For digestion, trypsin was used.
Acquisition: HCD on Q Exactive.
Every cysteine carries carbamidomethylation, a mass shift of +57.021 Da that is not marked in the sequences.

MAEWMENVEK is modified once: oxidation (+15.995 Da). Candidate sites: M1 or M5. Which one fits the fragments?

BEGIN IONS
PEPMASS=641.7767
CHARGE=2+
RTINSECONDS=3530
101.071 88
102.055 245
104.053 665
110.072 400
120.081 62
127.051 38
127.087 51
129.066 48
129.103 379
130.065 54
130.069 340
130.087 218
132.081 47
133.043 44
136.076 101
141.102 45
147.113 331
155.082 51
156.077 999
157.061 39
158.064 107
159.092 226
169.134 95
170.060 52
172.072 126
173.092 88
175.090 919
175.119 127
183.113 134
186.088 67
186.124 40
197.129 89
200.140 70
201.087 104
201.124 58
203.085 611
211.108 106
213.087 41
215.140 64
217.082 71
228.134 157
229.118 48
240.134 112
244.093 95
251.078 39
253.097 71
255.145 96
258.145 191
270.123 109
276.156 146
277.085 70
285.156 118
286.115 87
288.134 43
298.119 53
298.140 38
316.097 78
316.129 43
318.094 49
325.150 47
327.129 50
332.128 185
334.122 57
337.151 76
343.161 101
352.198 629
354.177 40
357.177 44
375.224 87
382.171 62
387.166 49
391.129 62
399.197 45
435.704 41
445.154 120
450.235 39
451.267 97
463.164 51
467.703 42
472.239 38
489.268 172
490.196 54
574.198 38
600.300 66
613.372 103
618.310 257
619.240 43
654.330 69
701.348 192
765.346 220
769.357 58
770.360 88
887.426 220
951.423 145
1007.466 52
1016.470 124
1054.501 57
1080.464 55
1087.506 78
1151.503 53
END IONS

ion(s): b2 at 203.085, b3 at 332.128 and y6 at 765.346 | fits: M5 | does not fit: M1. The residue carrying it is M5: MAEWM[Oxidation]ENVEK.

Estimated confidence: 99%
Fragment matches:
mz,ion
175.090,a2
104.053,imm(M)
203.085,b2
129.103,y1-H2O
147.113,y1
618.310,y5
102.055,imm(E)
159.092,imm(W)
765.346,y6
887.426,y7-CH4SO
130.087,y1-NH3
701.348,y6-CH4SO
258.145,y2-H2O
332.128,b3
489.268,y4
276.156,y2
951.423,y7
1016.470,y8-CH4SO
445.154,internal EWM[Oxidation]-H2O
343.161,internal ENV
375.224,y3
1087.506,y9-CH4SO
600.300,y5-H2O
391.129,internal M[Oxidation]EN
1080.464,y8
490.196,internal M[Oxidation]ENV
1151.503,y9
463.164,internal EWM[Oxidation]
387.166,internal AEW
325.150,internal ENV-H2O
467.703,y7-NH3²⁺
472.239,y4-NH3